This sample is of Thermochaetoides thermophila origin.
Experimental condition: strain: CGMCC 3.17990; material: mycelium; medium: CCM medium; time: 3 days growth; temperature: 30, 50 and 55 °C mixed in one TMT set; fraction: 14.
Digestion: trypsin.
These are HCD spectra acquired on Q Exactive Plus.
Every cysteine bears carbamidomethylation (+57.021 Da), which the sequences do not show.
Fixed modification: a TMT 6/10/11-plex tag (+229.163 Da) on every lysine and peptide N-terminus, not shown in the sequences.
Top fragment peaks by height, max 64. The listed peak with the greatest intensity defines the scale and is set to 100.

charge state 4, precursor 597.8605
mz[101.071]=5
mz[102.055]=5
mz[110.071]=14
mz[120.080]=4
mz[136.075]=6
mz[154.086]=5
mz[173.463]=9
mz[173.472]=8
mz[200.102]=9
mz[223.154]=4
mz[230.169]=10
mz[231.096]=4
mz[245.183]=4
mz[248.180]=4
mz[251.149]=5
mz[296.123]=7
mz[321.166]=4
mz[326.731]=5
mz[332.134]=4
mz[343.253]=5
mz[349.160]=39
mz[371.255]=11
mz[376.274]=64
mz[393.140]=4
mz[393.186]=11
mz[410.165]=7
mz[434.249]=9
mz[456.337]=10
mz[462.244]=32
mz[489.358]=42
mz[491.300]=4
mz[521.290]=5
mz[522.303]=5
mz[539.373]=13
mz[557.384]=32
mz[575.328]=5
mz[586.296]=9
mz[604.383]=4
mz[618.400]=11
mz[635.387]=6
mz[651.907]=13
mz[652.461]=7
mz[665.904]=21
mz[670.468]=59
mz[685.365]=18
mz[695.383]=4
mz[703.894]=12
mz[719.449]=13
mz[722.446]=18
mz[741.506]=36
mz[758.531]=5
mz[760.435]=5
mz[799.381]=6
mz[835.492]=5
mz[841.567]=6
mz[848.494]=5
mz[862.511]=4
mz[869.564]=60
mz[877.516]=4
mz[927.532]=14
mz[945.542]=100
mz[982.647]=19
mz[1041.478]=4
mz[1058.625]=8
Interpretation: LLTLAQIPNHIPETELK - confident
PTMs: only the fixed ones
Elemental formula: C104[13C]8H188N24[15N]2O30
Explained intensity: 79%
Backbone bonds with an ion: 14 of 16
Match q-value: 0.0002
Species: Chaetomium thermophilum
Residues the ladder does not order: P8-H10
Fragment annotation:
  101.071 immonium Q
  102.055 immonium E
  110.071 immonium H
  200.102 internal AQ
  223.154 internal HI-CO
  230.169 tag ion
  231.096 internal ET
  245.183 y_2++
  251.149 internal HI
  343.253 b_1
  349.160 internal PNH
  376.274 y_1
  456.337 b_2
  462.244 internal IPNH
  489.358 y_2
  539.373 b_3-H2O
  557.384 b_3
  618.400 y_3
  652.461 b_4-H2O
  665.904 b_10++
  670.468 b_4
  695.383 y_10-NH3++
  703.894 y_10++
  719.449 y_4
  722.446 b_11++
  741.506 b_5
  760.435 y_11++
  835.492 b_13++
  841.567 a_6
  848.494 y_5
  869.564 b_6
  927.532 y_6-H2O
  945.542 y_6
  982.647 b_7
  1058.625 y_7